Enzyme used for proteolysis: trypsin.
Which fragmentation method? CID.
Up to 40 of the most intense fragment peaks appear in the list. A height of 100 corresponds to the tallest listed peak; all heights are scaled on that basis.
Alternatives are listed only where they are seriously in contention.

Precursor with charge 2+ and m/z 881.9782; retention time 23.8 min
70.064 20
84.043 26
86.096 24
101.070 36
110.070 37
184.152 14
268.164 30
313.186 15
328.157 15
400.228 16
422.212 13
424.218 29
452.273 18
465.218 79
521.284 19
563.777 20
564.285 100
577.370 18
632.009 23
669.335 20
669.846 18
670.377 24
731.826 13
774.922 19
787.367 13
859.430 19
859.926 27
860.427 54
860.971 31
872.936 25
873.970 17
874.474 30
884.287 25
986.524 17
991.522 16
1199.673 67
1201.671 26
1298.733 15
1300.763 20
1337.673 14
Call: [+43.0058]-VNAHVPVNVVATIQMK
Conf.: 0.40
Peak annotations:
y11+	1199.67
y12+	1298.73
b3+	328.16
b4+	465.22
b5+	564.29
y9-NH3+	986.52
b13-H2O++	670.38
int VNV	313.19
int NAHV	422.21
imm(P)	70.06
imm(Q-NH3)	84.04
imm(L/I)	86.10
imm(Q)	101.07
imm(H)	110.07